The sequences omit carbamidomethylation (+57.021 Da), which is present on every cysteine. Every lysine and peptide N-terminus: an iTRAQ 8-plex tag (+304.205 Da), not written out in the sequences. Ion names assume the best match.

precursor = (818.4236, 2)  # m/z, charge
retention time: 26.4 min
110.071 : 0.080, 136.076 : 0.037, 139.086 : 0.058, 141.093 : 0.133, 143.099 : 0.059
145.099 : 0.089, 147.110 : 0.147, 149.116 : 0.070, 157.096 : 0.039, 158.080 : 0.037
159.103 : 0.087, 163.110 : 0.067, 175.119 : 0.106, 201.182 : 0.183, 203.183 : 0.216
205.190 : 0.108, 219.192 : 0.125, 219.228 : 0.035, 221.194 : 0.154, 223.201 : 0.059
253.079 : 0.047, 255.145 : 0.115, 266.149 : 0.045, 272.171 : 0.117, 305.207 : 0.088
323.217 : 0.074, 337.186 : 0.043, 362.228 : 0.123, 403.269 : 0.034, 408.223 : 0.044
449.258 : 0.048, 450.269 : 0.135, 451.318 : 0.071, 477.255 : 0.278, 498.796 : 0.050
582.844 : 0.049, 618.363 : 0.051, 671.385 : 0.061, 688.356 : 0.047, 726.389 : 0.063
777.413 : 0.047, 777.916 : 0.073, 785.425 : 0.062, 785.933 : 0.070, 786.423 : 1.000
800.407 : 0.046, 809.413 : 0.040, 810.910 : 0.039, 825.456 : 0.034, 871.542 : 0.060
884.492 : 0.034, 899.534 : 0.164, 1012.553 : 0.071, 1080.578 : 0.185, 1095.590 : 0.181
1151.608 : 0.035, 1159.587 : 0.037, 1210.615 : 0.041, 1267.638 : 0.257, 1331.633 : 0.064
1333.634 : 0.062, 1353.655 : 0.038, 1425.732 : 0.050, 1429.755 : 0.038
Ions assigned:
- 175.119: y1
- 255.145: y2-NH3
- 272.171: y2
- 477.255: b2
- 671.385: y6
- 688.356: b5-CH4SO
- 785.425: y7
- 786.423: precursor-CH4SO++
- 809.413: precursor-H2O++
- 884.492: y8
- 1012.553: y10
- 1095.590: y11-CH4SO
- 1159.587: y11
- 1210.615: y12-CH4SO
Peptide candidates:
1) GDM[+15.9949]GAVNAQSLPR - 99%
PTMs: oxidation on M3 | Chemical formula: C60[13C]7H114N21[15N]O23S | Calculated monoisotopic mass: 1634.8353 Da | Error: -1.6 ppm | Bonds covered: 7 of 12 | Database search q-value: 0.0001 | Precursor neutral mass: 1634.833 Da | Termini: one end was not made by the enzyme | Order not shown by the fragments: G1-D2, G4-A5, A8-L11

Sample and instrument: Organism of origin: Penaeus vannamei. Sample details: material: hepatopancreas; treatment: white spot syndrome virus infection; time: 12 h post infection. The protease here was trypsin. Run on Q Exactive HF.